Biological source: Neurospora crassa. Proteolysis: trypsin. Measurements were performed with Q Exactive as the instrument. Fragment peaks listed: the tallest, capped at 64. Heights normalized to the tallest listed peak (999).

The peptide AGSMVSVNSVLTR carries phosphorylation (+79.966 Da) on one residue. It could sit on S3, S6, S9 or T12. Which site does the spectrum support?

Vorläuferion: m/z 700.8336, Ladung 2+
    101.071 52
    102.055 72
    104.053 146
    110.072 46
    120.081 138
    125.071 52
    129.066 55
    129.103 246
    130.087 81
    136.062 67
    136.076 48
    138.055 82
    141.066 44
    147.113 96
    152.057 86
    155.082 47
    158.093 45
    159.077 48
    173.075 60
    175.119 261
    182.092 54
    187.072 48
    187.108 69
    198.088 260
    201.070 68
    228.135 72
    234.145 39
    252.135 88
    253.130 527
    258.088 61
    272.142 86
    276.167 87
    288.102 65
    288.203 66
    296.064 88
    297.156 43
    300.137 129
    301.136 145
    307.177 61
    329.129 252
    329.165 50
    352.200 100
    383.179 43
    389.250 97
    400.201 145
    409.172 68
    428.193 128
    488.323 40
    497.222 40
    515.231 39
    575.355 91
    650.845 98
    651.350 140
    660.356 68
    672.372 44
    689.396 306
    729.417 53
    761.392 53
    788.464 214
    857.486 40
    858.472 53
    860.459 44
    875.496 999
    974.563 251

The modification sits at S3, so the peptide is AGS(+79.97)MVSVNSVLTR. Evidence: b(3) at 296.064, y(8) at 875.496 and y(9) at 974.563. Fits S3. Does not fit S6. A modification at S3 accounts for y(6) at 689.396, y(8) at 875.496 and y(9) at 974.563, whereas one at S9 does not. The observation of y(6) at 689.396, y(8) at 875.496 and y(9) at 974.563 is consistent with S3 and inconsistent with T12.

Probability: 99%
What each peak is: [(101.071, "a(2)"), (104.053, "immonium M"), (129.066, "b(2)"), (158.093, "y(1)-NH3"), (175.119, "y(1)"), (187.108, "internal VS"), (198.088, "b(3)-H3PO4"), (276.167, "y(2)"), (296.064, "b(3)"), (329.129, "b(4)-H3PO4"), (389.250, "y(3)"), (428.193, "b(5)-H3PO4"), (488.323, "y(4)"), (515.231, "b(6)-H3PO4"), (575.355, "y(5)"), (672.372, "y(6)-NH3"), (689.396, "y(6)"), (788.464, "y(7)"), (857.486, "y(8)-H2O"), (858.472, "y(8)-NH3"), (875.496, "y(8)"), (974.563, "y(9)")]